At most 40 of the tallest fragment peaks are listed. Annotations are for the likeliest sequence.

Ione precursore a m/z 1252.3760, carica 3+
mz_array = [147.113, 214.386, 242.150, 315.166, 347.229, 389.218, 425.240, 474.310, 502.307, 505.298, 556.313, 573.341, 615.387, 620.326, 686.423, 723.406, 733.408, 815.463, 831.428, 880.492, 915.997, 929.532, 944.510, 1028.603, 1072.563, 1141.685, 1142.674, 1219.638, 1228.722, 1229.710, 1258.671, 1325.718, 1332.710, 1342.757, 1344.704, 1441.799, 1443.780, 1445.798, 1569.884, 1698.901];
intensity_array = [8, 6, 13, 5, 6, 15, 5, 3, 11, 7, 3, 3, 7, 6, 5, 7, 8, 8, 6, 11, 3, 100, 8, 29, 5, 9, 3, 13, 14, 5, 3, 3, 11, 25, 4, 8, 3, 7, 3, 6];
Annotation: no ion series assigned
Candidate peptides: no reliable match
Measured neutral mass: 3754.106 Da

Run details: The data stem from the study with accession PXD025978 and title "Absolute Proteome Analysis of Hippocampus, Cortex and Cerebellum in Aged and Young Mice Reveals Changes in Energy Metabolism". The sample analysed here came from Mus musculus. Peptides were generated by digestion with trypsin. Mass spectrometer Q Exactive HF, fragmentation HCD.